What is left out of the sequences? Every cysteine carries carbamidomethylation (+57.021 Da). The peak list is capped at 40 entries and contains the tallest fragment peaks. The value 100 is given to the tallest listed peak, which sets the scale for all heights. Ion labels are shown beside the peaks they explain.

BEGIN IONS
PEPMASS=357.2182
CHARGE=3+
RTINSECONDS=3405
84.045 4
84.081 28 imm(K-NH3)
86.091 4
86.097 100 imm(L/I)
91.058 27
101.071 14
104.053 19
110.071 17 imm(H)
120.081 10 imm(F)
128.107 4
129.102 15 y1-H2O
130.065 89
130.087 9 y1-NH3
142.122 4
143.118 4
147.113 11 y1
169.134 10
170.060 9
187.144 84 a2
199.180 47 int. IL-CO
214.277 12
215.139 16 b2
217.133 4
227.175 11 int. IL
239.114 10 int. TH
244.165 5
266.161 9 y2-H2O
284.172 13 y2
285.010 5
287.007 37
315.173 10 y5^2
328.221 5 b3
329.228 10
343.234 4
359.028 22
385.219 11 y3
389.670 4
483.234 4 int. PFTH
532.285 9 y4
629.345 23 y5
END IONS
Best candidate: TILIPFTHK - high
Calculated mass: 1068.6332 Da
Explained intensity: 60%
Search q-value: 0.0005
Species: Dreissena polymorpha
Observed mass: 1068.633 Da

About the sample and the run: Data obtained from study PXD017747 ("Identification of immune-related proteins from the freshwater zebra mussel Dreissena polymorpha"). In terms of species, the sample is from Dreissena polymorpha. Proteins were digested with trypsin. The instrument used was Q Exactive HF.